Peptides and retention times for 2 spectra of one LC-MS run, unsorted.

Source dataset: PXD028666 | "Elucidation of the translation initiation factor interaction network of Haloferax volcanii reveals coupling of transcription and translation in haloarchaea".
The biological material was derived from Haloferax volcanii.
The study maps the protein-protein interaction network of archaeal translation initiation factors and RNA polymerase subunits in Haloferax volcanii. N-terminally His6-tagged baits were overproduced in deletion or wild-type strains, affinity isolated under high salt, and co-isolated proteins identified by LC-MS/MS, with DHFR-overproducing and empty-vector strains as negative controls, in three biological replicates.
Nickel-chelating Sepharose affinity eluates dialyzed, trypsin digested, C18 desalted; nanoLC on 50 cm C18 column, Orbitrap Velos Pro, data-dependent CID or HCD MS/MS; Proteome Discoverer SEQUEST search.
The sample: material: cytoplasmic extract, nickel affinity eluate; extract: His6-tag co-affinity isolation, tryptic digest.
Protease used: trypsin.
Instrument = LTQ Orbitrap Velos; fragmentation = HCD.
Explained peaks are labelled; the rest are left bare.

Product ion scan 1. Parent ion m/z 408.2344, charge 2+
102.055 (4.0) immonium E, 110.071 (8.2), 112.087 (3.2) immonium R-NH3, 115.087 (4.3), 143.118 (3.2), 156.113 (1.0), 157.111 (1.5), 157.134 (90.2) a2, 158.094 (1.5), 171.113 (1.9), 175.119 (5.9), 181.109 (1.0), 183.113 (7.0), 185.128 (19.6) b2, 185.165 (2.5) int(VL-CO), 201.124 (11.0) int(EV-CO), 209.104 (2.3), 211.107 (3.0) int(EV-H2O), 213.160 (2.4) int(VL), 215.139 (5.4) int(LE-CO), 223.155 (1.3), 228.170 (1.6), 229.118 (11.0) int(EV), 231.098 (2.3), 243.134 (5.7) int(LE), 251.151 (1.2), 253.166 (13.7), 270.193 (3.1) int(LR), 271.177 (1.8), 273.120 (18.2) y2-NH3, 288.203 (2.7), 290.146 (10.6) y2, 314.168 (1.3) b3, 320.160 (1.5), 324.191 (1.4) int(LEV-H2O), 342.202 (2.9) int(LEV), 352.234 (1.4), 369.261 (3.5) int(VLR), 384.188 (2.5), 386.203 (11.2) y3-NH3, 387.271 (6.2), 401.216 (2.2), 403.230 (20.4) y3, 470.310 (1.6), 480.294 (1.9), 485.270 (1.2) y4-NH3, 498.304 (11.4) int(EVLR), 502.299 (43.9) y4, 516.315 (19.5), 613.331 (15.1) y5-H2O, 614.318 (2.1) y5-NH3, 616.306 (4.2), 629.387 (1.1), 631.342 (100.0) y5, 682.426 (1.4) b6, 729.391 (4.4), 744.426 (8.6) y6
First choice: ALEVLRD
Match probability: 0.99
Also possible: none
RT: 48.3 min

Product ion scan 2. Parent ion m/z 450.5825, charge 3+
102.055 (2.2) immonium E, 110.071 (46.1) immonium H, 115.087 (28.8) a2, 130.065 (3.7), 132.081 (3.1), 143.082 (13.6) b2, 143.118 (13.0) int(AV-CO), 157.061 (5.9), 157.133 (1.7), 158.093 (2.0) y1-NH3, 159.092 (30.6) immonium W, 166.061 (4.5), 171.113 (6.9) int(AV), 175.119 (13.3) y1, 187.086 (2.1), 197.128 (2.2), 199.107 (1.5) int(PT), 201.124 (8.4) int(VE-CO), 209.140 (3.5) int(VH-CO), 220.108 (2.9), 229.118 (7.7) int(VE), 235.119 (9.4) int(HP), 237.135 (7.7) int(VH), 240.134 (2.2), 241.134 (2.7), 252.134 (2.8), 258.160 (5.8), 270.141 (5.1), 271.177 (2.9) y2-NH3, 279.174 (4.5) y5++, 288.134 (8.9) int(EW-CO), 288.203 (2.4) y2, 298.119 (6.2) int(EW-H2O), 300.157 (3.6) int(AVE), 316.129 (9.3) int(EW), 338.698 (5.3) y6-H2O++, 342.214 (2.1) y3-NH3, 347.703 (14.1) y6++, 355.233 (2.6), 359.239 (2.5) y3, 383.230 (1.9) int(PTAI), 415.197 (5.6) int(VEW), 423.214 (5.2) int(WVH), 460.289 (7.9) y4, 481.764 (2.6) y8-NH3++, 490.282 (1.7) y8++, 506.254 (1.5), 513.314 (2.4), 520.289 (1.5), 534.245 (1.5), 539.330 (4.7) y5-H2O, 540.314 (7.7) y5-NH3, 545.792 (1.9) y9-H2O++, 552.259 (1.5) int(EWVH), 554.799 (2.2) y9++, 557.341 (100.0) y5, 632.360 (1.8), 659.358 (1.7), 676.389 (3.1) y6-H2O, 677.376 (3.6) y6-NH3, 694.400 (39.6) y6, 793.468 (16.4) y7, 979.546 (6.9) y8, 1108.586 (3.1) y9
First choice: AAVEWVHPTAIR
Match probability: 0.99
Also possible: none
RT: 58.6 min